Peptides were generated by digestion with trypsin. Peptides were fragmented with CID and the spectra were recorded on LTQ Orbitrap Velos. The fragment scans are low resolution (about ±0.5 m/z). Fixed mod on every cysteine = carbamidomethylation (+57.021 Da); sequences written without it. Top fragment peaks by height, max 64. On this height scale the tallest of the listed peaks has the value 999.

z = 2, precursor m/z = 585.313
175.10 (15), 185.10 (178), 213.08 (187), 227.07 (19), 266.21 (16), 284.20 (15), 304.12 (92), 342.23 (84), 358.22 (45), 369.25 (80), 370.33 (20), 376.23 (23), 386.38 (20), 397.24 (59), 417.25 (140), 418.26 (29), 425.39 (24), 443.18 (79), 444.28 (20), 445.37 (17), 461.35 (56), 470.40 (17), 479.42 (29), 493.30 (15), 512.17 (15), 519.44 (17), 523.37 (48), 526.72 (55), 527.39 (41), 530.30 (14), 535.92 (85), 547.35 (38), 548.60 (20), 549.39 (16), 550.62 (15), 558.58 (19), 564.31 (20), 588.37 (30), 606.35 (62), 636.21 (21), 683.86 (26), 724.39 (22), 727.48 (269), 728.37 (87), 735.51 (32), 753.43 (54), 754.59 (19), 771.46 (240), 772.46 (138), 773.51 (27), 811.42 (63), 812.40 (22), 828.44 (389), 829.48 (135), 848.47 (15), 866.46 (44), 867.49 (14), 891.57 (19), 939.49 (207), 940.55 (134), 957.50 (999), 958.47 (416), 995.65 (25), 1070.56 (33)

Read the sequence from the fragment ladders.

The uncharged mass of the precursor at m/z 585.313 (2+) is 1168.611 Da.

y series, reading in from the C-terminus, initial value water plus a proton (19.018):
y1 175.10: +156.08 = R
y2 304.12: +129.02 = E
y3 417.25: +113.13 = L/I
y5 727.48: +310.23 = perhaps F + Y, or M(+15.99) + Y (order unknown)
y6 828.44: +100.96 = T
y7 957.50: +129.06 = E
y8 1070.56: +113.06 = L/I
Last y -> MH+ (whole peptide): 99.06 = V

The b series goes from the N-terminus, and its starting value is a proton (1.007):
b2 213.08: +212.07 = perhaps D + P, or L/I + V (order unknown)
b3 342.23: +129.15 = E
b4 443.18: +100.95 = T
b5 606.35: +163.17 = Y
b6 753.43: +147.08 = F
b7 866.46: +113.03 = L/I
b8 995.65: +129.19 = E
From the last b ion to the whole peptide (MH+ - H2O): 155.96 = R

The matched peptide reads VIETYFLER and has a calculated mass of 1168.613 Da. Telling L from I takes more than these masses.

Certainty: very high, 99%
What each peak is:
  957.50 y7
  958.47 y7 M+1
  828.44 y6
  727.48 y5
  939.49 y7-H2O
  213.08 b2
  185.10 a2
  417.25 y3
  829.48 y6 M+1
  940.55 y7-H2O M+1
  304.12 y2
  728.37 y5 M+1
  535.92 y8++
  342.23 b3
  443.18 b4
  811.42 y6-NH3
  606.35 b5
  753.43 b6
  866.46 b7
  547.35 y4-NH3
  1070.56 y8
  735.51 b6-H2O
  588.37 b5-H2O
  418.26 y3 M+1
  479.42 y7++
  995.65 b8
  425.39 b4-H2O
  812.40 y6-NH3 M+1
  444.28 b4 M+1
  754.59 b6 M+1
  175.10 y1
  867.49 b7 M+1